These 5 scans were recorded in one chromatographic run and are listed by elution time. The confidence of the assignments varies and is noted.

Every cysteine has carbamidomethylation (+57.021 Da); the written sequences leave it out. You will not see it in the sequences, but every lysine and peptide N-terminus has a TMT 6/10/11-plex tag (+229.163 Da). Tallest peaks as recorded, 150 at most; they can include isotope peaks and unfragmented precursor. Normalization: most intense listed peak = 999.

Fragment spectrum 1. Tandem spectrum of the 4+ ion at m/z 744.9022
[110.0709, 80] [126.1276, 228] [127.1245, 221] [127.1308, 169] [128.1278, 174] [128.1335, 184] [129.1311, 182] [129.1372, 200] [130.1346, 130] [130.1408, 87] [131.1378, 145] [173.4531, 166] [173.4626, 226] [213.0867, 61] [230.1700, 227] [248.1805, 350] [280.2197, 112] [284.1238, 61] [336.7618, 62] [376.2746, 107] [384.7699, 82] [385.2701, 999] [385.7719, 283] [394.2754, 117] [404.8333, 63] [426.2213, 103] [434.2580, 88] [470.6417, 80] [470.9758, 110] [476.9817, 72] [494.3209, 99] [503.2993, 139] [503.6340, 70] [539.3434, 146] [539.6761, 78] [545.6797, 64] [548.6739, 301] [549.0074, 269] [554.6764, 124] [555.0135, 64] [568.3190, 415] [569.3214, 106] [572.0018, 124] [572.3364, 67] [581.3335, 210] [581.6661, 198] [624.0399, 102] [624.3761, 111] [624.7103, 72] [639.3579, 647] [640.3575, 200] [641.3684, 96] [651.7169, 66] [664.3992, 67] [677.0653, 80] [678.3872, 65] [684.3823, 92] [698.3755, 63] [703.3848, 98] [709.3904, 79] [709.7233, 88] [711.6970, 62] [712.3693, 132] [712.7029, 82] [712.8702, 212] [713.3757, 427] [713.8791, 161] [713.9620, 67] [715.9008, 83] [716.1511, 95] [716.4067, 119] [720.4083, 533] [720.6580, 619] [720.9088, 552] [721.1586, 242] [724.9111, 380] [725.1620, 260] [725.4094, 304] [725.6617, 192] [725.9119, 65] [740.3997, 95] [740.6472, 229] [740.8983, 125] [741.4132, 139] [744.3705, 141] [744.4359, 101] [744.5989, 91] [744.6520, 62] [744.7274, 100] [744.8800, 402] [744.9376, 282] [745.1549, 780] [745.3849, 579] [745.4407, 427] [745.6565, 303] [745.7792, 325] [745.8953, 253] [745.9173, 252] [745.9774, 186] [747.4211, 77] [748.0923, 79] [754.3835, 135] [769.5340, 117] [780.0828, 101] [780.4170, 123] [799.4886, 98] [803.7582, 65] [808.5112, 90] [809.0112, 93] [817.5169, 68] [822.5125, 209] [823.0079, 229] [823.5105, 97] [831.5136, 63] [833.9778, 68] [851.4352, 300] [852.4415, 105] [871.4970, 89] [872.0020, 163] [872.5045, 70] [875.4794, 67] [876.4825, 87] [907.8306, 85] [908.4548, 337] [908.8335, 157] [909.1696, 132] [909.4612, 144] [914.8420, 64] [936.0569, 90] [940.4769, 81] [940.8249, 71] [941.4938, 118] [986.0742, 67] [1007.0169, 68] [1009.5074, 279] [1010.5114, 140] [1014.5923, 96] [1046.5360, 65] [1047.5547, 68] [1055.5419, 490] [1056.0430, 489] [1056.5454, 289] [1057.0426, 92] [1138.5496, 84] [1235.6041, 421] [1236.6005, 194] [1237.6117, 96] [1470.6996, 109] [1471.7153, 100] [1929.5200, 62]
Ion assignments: 126.1276 reporter, 127.1245 reporter, 127.1308 reporter, 128.1278 reporter, 128.1335 reporter, 129.1311 reporter, 129.1372 reporter, 130.1346 reporter, 130.1408 reporter, 131.1378 reporter, 213.0867 int(PD), 230.1700 cleaved tag, 284.1238 int(PDA), 385.2701 b3-H3PO4++, 385.7719 b3-H3PO4++ M+1, 426.2213 y8++, 434.2580 b3++, 503.2993 b7+++, 503.6340 b7+++ M+1, 568.3190 y5, 569.3214 y5 M+1, 581.3335 b9+++, 581.6661 b9+++ M+1, 639.3579 y6, 640.3575 y6 M+1, 709.3904 b13+++, 709.7233 b13+++ M+1, 720.4083 precursor-H3PO4++++, 720.6580 precursor-H3PO4++++ M+1, 720.9088 precursor-H3PO4++++ M+2, 721.1586 precursor-H3PO4++++ M+3, 740.3997 precursor-H2O++++, 740.6472 precursor-NH3++++, 740.8983 precursor-NH3++++ M+1, 754.3835 y7, 769.5340 b3-H3PO4, 780.0828 b15+++, 780.4170 b15+++ M+1, 803.7582 b16+++, 822.5125 b9-H3PO4++, 823.0079 b9-H3PO4++ M+1, 823.5105 b9-H3PO4++ M+2, 851.4352 y8, 852.4415 y8 M+1, 871.4970 b9++, 872.0020 b9++ M+1, 872.5045 b9++ M+2, 875.4794 int(PAKDAY), 908.4548 y9, 909.4612 y9 M+1, 986.0742 b12-H3PO4++, 1007.0169 y17++, 1009.5074 y10, 1010.5114 y10 M+1, 1014.5923 b13-H3PO4++, 1046.5360 y18-H2O++, 1055.5419 y18++, 1056.0430 y18++ M+1, 1056.5454 y18++ M+2, 1057.0426 y18++ M+3, 1138.5496 y11, 1235.6041 y12, 1236.6005 y12 M+1, 1237.6117 y12 M+2
Possible sequences:
  KLS(ph)PAKDAYPETGPDAPQRPA | 98%
Modifications: phosphorylation on S3
Mass error: +2.4 ppm
Intensity explained: 51%
Bond coverage: 11 of 20
Source protein: CKLF-like MARVEL transmembrane domain-containing protein 1 (CMTM1, Q8IZ96)
Measured neutral mass: 2975.580 Da

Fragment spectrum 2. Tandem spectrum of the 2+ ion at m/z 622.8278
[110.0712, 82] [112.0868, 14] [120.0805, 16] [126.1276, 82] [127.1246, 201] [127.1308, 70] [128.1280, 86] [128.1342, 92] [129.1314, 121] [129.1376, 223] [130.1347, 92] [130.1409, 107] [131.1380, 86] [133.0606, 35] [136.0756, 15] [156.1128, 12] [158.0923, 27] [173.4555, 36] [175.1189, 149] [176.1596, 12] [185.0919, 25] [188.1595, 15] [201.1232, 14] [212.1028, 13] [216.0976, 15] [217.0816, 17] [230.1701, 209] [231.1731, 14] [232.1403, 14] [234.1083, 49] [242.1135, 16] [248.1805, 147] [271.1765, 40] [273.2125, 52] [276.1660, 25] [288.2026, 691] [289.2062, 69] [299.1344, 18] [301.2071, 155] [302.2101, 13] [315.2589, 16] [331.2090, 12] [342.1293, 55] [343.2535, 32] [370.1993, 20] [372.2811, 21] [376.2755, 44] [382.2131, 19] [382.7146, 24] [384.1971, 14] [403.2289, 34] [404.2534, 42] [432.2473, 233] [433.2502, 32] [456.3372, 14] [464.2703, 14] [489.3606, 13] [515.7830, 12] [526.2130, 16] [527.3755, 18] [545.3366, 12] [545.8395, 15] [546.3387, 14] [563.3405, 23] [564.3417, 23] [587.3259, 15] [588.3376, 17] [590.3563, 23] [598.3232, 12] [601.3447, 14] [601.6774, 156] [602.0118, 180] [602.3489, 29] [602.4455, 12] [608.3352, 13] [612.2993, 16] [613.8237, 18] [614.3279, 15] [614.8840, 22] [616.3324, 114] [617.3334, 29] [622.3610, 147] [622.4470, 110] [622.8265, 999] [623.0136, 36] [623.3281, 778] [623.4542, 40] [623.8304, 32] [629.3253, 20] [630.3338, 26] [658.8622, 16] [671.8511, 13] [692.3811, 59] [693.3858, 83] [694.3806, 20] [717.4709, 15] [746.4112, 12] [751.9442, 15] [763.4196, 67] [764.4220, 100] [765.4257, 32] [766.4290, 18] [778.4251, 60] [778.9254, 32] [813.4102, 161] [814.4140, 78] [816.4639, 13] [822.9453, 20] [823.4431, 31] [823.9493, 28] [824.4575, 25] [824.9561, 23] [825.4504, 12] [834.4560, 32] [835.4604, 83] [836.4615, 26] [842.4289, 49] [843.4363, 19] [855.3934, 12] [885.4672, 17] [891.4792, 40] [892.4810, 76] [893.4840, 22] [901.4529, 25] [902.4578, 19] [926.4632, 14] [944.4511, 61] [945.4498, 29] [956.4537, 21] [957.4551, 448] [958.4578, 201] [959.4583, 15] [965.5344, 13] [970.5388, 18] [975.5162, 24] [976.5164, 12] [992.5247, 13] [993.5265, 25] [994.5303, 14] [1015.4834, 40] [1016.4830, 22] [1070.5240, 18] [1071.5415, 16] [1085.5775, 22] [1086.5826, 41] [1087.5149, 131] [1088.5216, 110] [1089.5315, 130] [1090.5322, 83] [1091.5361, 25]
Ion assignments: 112.0868 imm. R-NH3, 126.1276 reporter, 127.1246 reporter, 127.1308 reporter, 128.1280 reporter, 128.1342 reporter, 129.1314 reporter, 129.1376 reporter, 130.1347 reporter, 130.1409 reporter, 131.1380 reporter, 158.0923 y1-NH3, 175.1189 y1, 185.0919 int(PS), 230.1701 cleaved tag, 231.1731 cleaved tag M+1, 271.1765 y2-NH3, 273.2125 a1, 288.2026 y2, 289.2062 y2 M+1, 301.2071 b1, 302.2101 b1 M+1, 342.1293 int(PED), 403.2289 y3, 404.2534 a2, 432.2473 b2, 433.2502 b2 M+1, 526.2130 int(PSPED), 588.3376 a4, 598.3232 b4-H2O, 612.2993 y5-NH3, 613.8237 precursor-H2O++, 614.3279 precursor-H2O++ M+1, 616.3324 b4, 617.3334 b4 M+1, 622.8265 precursor++, 623.3281 precursor++ M+1, 623.8304 precursor++ M+2, 629.3253 y5, 813.4102 y7, 814.4140 y7 M+1, 842.4289 b6, 843.4363 b6 M+1, 944.4511 y8, 945.4498 y8 M+1, 957.4551 b7, 958.4578 b7 M+1, 959.4583 b7 M+2
Possible sequences:
  AMPSPEDLR | 99%
Modifications: only the fixed ones
Mass error: -1.9 ppm
Intensity explained: 63%
Bond coverage: 6 of 8
Source protein: Protein MENT (MENT, Q9BUN1)
Measured neutral mass: 1243.641 Da
Peptide ends: one end was not made by the enzyme

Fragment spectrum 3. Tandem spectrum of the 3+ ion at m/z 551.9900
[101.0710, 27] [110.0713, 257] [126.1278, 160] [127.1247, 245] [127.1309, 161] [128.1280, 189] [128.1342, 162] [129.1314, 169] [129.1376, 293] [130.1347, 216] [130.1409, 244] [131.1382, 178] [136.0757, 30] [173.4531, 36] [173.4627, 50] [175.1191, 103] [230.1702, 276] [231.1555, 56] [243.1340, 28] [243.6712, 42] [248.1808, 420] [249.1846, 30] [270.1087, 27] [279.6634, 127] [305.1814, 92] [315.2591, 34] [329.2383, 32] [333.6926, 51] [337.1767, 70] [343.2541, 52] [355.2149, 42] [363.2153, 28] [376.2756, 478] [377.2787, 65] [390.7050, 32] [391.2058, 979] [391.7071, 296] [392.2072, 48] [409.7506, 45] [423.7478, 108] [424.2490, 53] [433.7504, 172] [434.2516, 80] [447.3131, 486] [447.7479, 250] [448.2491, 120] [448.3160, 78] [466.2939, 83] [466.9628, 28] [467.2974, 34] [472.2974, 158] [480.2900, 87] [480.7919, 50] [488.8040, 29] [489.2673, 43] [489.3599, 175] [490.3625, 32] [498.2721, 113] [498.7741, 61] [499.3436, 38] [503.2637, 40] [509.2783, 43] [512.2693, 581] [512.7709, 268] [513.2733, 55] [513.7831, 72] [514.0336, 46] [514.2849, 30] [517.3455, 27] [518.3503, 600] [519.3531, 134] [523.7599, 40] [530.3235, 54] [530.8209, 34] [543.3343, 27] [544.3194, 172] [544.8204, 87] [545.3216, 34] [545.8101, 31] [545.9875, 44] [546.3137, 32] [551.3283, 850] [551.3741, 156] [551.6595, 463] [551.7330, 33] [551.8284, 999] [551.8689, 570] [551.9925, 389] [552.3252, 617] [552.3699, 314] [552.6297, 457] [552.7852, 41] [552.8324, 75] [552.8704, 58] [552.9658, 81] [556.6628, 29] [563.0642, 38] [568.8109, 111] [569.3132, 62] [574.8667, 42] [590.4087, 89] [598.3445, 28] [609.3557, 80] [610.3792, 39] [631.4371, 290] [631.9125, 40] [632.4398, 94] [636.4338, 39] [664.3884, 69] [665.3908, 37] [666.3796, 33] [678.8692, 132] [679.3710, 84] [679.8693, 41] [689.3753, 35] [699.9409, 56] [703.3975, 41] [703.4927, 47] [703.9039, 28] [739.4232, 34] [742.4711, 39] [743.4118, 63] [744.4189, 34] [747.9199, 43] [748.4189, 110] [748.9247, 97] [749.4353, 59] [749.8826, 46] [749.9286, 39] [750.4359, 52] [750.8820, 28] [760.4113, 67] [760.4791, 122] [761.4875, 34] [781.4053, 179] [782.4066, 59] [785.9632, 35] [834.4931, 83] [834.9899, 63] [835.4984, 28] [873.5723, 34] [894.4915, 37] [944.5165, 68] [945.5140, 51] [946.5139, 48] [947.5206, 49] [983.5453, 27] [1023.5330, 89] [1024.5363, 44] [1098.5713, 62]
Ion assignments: 110.0713 imm. H, 126.1278 reporter, 127.1247 reporter, 127.1309 reporter, 128.1280 reporter, 128.1342 reporter, 129.1314 reporter, 129.1376 reporter, 130.1347 reporter, 130.1409 reporter, 131.1382 reporter, 230.1702 cleaved tag, 243.1340 int(LE), 305.1814 b3++, 315.2591 a1, 333.6926 b4++, 343.2541 b1, 376.2756 y1, 377.2787 y1 M+1, 391.2058 b5++, 391.7071 b5++ M+1, 392.2072 b5++ M+2, 447.3131 y2, 447.7479 b6++, 448.2491 b6++ M+1, 448.3160 y2 M+1, 472.2974 b2, 503.2637 b7-H2O++, 512.2693 b7++, 512.7709 b7++ M+1, 513.2733 b7++ M+2, 518.3503 y3, 519.3531 y3 M+1, 545.9875 precursor-H2O+++, 546.3137 precursor-NH3+++, 551.9925 precursor+++, 552.3252 precursor+++ M+1, 568.8109 b8++, 569.3132 b8++ M+1, 609.3557 b3, 631.4371 y4, 632.4398 y4 M+1, 666.3796 b4, 742.4711 y5-H2O, 760.4791 y5, 761.4875 y5 M+1, 781.4053 b5, 782.4066 b5 M+1, 894.4915 b6, 1023.5330 b7, 1024.5363 b7 M+1
Possible sequences:
  IEHGDLELAAK | 99%
Modifications: only the fixed ones
Mass error: -1.3 ppm
Intensity explained: 51%
Bond coverage: 10 of 10
Source protein: MICOS complex subunit MIC60 (IMMT, Q16891)
Measured neutral mass: 1652.948 Da
Peptide ends: one end was not made by the enzyme

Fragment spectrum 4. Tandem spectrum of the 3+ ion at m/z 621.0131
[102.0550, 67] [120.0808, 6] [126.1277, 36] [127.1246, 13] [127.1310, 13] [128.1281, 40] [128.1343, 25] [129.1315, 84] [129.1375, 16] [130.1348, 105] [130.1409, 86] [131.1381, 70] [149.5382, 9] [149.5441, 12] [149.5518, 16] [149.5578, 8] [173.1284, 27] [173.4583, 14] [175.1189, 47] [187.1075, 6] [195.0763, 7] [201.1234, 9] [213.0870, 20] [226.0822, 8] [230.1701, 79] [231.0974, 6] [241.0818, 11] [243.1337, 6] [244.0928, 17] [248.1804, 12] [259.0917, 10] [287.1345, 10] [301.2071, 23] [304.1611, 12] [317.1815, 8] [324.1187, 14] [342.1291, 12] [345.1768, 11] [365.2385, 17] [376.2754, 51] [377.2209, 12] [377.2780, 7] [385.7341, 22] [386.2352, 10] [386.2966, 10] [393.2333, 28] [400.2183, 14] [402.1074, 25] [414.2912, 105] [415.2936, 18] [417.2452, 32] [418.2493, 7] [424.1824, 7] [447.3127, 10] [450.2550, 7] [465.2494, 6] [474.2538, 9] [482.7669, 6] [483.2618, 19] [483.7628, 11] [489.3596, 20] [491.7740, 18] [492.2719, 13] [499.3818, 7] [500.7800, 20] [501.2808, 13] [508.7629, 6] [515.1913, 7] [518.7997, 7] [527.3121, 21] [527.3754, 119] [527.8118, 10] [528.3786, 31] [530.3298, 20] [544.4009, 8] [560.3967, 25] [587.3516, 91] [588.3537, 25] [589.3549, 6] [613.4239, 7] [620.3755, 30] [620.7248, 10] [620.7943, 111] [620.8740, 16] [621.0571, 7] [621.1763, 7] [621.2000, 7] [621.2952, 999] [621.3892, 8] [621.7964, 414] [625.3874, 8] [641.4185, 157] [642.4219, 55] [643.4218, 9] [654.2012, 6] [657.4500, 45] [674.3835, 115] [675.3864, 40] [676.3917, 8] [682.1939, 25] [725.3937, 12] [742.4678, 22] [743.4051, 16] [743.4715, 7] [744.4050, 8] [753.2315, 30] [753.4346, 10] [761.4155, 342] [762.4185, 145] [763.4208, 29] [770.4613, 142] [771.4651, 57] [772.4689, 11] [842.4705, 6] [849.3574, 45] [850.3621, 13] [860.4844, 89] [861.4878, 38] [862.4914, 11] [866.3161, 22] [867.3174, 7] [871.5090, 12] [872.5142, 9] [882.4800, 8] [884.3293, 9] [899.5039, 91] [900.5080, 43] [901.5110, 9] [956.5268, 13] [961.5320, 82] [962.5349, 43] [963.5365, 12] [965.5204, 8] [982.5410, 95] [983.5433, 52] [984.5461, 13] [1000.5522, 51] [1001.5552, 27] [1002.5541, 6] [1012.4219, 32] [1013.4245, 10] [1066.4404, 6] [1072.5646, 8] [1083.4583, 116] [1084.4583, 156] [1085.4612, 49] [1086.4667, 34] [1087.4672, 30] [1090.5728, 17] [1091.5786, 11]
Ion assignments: 102.0550 imm. E, 126.1277 reporter, 127.1246 reporter, 127.1310 reporter, 128.1281 reporter, 128.1343 reporter, 129.1315 reporter, 129.1375 reporter, 130.1348 reporter, 130.1409 reporter, 131.1381 reporter, 173.1284 int(TV-CO), 175.1189 y1, 187.1075 int(VS), 201.1234 int(TV), 213.0870 int(ET-H2O), 226.0822 int(NE-H2O), 230.1701 cleaved tag, 231.0974 int(ET), 241.0818 int(EE-H2O), 243.1337 int(IE), 244.0928 int(NE), 259.0917 int(EE), 287.1345 y2-NH3, 301.2071 b1, 304.1611 y2, 345.1768 int(SSGI), 386.2966 a2, 400.2183 y3-NH3, 414.2912 b2, 415.2936 b2 M+1, 417.2452 y3, 418.2493 y3 M+1, 499.3818 a3, 527.3754 b3, 528.3786 b3 M+1, 530.3298 y4, 587.3516 y5, 588.3537 y5 M+1, 589.3549 y5 M+2, 613.4239 a4, 641.4185 b4, 642.4219 b4 M+1, 643.4218 b4 M+2, 674.3835 y6, 675.3864 y6 M+1, 676.3917 y6 M+2, 742.4678 a5, 743.4051 y7-H2O, 743.4715 a5 M+1, 744.4050 y7-H2O M+1, 753.4346 b5-NH3, 761.4155 y7, 762.4185 y7 M+1, 763.4208 y7 M+2, 770.4613 b5, 771.4651 b5 M+1, 772.4689 b5 M+2, 842.4705 y8-H2O, 860.4844 y8, 861.4878 y8 M+1, 862.4914 y8 M+2, 871.5090 a6, 872.5142 a6 M+1, 882.4800 b6-NH3, 899.5039 b6, 900.5080 b6 M+1, 901.5110 b6 M+2, 961.5320 y9, 962.5349 y9 M+1, 963.5365 y9 M+2, 982.5410 b7-H2O, 983.5433 b7-H2O M+1, 984.5461 b7-H2O M+2, 1000.5522 b7, 1001.5552 b7 M+1, 1002.5541 b7 M+2, 1072.5646 y10-H2O, 1090.5728 y10, 1091.5786 y10 M+1
Possible sequences:
  ALLNEETVSSGIIER as its M+1 isotope | 99%
Modifications: only the fixed ones
Intensity explained: 54%
Bond coverage: 14 of 14
Source protein: Cilia- and flagella-associated protein 95 (CFAP95, Q5VTT2)
Measured neutral mass: 1860.017 Da (M+1 peak)

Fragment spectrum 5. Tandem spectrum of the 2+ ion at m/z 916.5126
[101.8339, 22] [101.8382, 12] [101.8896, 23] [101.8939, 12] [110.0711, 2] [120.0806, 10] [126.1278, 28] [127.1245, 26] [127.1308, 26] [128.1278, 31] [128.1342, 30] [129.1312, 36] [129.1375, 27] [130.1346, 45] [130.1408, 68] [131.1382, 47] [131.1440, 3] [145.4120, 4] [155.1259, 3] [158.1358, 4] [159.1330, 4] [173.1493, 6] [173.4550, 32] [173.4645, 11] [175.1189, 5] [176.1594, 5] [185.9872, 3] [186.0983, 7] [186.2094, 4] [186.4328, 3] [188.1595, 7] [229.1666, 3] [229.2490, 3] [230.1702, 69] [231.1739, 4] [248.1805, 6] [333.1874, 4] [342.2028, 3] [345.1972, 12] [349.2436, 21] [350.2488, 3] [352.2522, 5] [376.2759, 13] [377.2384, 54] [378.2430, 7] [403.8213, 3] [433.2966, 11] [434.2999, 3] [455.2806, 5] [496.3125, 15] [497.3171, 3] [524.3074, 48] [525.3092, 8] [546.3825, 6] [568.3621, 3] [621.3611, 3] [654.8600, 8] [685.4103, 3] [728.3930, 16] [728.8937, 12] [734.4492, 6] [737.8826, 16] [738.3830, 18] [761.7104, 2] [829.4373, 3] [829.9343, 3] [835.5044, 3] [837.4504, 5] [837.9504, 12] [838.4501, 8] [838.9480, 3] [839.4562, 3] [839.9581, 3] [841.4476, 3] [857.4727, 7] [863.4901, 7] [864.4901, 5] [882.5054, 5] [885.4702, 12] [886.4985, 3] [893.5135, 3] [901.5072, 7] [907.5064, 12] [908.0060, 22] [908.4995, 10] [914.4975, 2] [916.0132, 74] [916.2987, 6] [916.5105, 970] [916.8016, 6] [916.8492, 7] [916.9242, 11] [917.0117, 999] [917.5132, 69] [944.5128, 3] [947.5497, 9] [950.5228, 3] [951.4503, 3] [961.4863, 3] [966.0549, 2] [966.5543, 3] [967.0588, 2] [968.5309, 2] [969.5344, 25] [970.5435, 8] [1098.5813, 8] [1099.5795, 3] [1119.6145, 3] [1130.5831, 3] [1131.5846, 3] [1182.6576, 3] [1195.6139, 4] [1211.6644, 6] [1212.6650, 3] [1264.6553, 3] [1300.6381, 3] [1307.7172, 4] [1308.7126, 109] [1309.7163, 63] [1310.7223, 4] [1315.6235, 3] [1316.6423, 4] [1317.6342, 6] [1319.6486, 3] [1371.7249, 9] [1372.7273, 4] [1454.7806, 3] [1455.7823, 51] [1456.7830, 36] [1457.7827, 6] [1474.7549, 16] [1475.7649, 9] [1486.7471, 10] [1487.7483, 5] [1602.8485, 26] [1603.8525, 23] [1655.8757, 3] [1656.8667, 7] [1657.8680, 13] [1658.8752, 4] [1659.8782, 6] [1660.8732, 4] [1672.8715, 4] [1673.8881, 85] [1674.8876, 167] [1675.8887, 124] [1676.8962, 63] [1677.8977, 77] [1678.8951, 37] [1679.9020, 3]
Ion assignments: no assignments
Possible sequences: not identified
Measured neutral mass: 1831.011 Da

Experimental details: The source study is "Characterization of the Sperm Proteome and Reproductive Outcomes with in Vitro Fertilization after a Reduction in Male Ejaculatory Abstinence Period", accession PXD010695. The sample comes from Homo sapiens. Recorded for this sample: material: sperm from semen; clinical group: normal. Digestion: trypsin. Data were collected with HCD fragmentation on Orbitrap Fusion.